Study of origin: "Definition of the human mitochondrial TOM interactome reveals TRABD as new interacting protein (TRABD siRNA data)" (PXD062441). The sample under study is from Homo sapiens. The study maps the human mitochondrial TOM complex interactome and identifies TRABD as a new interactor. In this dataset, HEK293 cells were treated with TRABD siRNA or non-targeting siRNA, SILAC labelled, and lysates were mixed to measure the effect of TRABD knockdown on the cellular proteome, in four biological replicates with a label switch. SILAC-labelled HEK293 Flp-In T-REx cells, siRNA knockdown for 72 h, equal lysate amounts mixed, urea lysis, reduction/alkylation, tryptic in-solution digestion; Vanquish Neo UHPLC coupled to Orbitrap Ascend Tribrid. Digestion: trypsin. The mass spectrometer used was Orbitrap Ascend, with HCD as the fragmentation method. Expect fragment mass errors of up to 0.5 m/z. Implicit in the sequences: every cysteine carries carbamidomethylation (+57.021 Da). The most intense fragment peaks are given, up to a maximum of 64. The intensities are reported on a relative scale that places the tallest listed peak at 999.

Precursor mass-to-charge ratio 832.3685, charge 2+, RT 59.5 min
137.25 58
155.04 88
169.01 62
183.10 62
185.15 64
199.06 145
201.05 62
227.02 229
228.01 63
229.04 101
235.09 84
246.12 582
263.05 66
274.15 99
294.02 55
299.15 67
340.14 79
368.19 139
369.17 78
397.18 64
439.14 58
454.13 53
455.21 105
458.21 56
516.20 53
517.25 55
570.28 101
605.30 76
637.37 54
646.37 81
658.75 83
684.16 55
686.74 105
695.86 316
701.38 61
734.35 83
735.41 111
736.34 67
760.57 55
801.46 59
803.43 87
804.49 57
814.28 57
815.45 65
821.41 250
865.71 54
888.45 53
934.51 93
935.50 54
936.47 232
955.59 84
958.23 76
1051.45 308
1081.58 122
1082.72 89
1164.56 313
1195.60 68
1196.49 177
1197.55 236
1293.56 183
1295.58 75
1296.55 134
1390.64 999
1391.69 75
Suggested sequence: CIPEIDDSEFCIR(+10) (0.99)
Calculated mass: 1662.7257 Da; Error: -2.0 ppm; Matched intensity: 50%; Bond coverage: 10 of 12; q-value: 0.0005; Source protein: Proteasome assembly chaperone 2 (PSMG2, Q969U7); Position in protein: 168-180; Taxon: Homo sapiens; Measured neutral mass: 1662.722 Da; Order not shown by the fragments: C1-I2, C11-I12
What each peak is: 185.15 y1, 246.12 a2, 274.15 b2, 458.21 y3, 517.25 y8-H2O^2, 605.30 y4, 695.86 y11^2, 734.35 y5, 803.43 y6-H2O, 804.49 y6-H2O+i, 815.45 a7, 821.41 y6, 936.47 y7, 1051.45 y8, 1164.56 y9, 1293.56 y10, 1390.64 y11, 1391.69 y11+i